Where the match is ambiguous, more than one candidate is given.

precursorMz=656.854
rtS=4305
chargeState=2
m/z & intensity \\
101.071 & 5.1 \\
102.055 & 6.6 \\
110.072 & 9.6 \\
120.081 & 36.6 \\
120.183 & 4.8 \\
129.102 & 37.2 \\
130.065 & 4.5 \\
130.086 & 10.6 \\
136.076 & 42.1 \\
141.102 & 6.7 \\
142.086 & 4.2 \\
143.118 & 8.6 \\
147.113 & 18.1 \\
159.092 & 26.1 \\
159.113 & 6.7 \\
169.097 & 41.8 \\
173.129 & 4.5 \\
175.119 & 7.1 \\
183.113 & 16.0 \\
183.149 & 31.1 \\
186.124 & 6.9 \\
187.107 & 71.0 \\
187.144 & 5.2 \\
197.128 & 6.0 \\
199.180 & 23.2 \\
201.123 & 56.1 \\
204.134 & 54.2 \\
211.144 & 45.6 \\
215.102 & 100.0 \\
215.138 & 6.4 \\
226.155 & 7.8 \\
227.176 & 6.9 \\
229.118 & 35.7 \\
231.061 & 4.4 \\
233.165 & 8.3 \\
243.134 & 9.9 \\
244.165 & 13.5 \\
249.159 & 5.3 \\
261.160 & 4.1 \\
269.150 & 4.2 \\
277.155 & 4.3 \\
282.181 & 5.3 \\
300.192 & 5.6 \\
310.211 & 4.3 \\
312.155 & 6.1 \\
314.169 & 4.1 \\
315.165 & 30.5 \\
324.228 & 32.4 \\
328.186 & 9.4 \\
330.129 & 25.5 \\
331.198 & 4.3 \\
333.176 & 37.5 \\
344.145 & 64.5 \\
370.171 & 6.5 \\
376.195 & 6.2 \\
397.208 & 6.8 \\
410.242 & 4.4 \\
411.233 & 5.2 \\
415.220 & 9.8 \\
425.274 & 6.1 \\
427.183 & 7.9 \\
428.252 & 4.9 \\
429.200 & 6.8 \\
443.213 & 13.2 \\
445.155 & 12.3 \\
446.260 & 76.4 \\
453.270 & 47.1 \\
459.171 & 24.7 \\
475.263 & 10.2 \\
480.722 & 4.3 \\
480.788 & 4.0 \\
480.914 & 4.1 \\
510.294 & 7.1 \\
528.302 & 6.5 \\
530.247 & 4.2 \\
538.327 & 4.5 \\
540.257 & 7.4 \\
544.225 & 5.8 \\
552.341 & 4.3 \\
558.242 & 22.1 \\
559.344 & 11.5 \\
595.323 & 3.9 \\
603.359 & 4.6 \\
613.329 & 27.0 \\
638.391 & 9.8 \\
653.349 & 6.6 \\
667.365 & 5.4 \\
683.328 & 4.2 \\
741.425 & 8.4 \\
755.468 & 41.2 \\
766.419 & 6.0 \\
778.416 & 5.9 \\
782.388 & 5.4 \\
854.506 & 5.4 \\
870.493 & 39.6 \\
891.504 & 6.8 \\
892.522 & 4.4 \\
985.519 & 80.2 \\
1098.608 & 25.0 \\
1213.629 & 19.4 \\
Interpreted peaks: y1 +K 147.11; y2 +G 204.13; y3 +E 333.18; y4 +L 446.26; y5 +I 559.34; y7 +VP 755.47; y8 +D 870.49; y9 +D 985.52; y10 +I 1098.61; y11 +D 1213.63; b2 +VD 215.10; b3 +I 328.19; b4 +D 443.21; b5 +D 558.24; y1-H2O 129.10; y1-NH3 130.09; y2-H2O 186.12; y3-H2O 315.17; y4-H2O 428.25; y6-H2O 638.39; a2 187.11; a3 300.19; a4 415.22; a5 530.25; int. PI-CO 183.15; int. VP 197.13; int. IL-CO 199.18; int. DI-CO 201.12; int. PI 211.14; int. LE-CO 215.14; int. IL 227.18; int. DI 229.12; int. DD 231.06; int. LE 243.13; int. VPI 310.21; int. DVP 312.16; int. PIL 324.23; int. DDV 330.13; int. DID 344.15; int. DDVP 427.18; int. PILE 453.27; int. DIDD 459.17; int. PILEG 510.29; E immonium 102.06
Best candidate: VDIDDVPILEGK (99%)
Bonds covered: 10 of 11

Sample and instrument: organism=Drosophila melanogaster. Proteolysis: trypsin. The fragmentation method was HCD, and the measurements were made on Q Exactive.